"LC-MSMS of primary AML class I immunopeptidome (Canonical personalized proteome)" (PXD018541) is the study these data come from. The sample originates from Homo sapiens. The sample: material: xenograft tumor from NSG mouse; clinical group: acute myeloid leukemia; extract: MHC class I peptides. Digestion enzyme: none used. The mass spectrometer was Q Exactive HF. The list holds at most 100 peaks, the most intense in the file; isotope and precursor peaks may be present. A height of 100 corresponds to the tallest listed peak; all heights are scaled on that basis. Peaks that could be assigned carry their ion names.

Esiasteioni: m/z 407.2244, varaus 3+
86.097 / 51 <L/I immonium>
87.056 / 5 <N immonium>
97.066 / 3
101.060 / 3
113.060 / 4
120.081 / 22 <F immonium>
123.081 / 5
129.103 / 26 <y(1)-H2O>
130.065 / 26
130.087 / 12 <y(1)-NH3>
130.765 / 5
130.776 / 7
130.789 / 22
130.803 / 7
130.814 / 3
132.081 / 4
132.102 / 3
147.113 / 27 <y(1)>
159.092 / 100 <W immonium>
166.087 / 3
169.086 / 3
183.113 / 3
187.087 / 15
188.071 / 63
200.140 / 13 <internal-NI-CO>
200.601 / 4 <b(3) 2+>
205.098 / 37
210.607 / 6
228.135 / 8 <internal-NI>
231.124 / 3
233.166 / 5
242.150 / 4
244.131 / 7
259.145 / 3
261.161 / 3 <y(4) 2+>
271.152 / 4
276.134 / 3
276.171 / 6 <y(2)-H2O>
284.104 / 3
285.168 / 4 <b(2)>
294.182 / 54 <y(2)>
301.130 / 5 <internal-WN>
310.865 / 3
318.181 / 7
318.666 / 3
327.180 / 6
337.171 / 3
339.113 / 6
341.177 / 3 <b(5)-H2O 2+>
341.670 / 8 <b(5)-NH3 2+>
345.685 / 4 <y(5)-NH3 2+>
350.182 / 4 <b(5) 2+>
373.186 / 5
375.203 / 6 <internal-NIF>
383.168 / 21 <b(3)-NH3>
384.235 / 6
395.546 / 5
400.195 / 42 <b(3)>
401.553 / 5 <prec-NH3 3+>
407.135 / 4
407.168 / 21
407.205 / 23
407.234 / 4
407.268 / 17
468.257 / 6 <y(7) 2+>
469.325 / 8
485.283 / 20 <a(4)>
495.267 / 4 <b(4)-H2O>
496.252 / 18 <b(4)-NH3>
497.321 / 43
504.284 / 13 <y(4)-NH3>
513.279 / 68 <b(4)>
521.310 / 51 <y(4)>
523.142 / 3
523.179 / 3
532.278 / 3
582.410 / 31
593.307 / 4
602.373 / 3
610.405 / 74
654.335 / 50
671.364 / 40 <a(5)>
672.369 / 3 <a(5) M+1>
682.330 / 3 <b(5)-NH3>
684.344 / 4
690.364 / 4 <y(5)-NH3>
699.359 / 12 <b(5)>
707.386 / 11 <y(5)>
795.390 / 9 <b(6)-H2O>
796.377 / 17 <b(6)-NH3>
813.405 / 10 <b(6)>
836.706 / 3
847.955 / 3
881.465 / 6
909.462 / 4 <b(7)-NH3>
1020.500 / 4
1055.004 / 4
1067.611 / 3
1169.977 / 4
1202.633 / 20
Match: QRDLWNIFK
Chance of being right: 99%
Elemental formula: C57H86N16O14; Precursor mass error: +0.4 ppm; Intensity explained: 53%; From protein: L-selectin (SELL, P14151); Protein's organism: Homo sapiens; Precursor neutral mass: 1218.651 Da